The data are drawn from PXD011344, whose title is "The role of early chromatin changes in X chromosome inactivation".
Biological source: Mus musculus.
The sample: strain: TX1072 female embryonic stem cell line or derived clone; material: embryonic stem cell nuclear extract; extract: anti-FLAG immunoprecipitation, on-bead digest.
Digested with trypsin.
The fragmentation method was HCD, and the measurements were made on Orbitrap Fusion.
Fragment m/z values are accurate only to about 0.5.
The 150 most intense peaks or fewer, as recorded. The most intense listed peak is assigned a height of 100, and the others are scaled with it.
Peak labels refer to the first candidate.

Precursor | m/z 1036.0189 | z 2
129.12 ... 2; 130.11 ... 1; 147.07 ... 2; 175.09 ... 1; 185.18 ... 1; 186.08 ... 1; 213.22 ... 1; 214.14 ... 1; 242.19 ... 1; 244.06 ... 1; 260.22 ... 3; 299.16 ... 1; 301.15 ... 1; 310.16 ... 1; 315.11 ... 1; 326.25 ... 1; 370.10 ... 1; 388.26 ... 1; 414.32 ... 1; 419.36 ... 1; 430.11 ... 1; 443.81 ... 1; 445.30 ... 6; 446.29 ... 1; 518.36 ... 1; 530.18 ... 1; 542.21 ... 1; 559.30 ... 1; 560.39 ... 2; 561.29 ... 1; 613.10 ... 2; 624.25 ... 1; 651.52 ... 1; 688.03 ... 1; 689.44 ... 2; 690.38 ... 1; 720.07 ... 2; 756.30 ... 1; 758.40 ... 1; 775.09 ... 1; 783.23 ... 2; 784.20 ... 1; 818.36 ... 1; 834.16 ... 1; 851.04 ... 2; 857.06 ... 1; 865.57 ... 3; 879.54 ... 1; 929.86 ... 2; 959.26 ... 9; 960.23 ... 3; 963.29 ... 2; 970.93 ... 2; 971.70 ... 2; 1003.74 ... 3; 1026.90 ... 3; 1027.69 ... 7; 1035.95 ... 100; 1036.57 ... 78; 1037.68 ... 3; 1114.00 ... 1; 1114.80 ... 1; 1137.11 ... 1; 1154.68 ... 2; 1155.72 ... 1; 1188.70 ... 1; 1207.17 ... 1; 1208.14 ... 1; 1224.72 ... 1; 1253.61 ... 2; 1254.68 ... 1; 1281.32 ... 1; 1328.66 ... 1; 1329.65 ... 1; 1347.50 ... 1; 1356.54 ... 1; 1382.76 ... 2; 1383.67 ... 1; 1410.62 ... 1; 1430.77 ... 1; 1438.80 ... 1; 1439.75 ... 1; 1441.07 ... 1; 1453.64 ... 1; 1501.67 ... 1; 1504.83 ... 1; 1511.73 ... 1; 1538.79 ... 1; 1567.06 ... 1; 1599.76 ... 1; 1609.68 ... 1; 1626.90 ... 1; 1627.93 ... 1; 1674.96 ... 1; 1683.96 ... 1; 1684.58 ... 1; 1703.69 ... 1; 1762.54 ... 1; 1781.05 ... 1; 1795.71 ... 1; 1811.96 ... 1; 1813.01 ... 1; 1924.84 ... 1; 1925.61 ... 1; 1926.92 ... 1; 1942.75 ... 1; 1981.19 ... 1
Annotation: 129.12 -> y1-H2O | 147.07 -> y1 | 185.18 -> a2 | 213.22 -> b2 | 242.19 -> y2-H2O | 260.22 -> y2 | 388.26 -> y3 | 445.30 -> y4 | 446.29 -> y4 13C | 560.39 -> y5 | 561.29 -> y5 13C | 624.25 -> b6-NH3 | 651.52 -> y11++ | 689.44 -> y6 | 690.38 -> y6 13C | 818.36 -> y7 | 865.57 -> y15++ | 963.29 -> b17++ | 1026.90 -> prec-H2O++ | 1154.68 -> b10 | 1155.72 -> b10 13C | 1253.61 -> b11 | 1254.68 -> b11 13C | 1382.76 -> b12 | 1383.67 -> b12 13C | 1430.77 -> y12 | 1511.73 -> b13 | 1626.90 -> b14 | 1627.93 -> b14 13C | 1811.96 -> b16 | 1813.01 -> b16 13C | 1924.84 -> b17
Sequence: IVENGQERVEVEEDGQLK, probability 99%
Modifications: none; Molecular formula: C86H143N25O34; Calculated mass: 2070.0229 Da; Mass error: +0.2 ppm; Bonds covered: 12 of 17; Source protein: DnaJ homolog subfamily B member 6 (Dnajb6, O54946); Position in protein: 209-226; Organism: Mus musculus; Order taken from the database: I1-V2, N4-Q6, R8-E10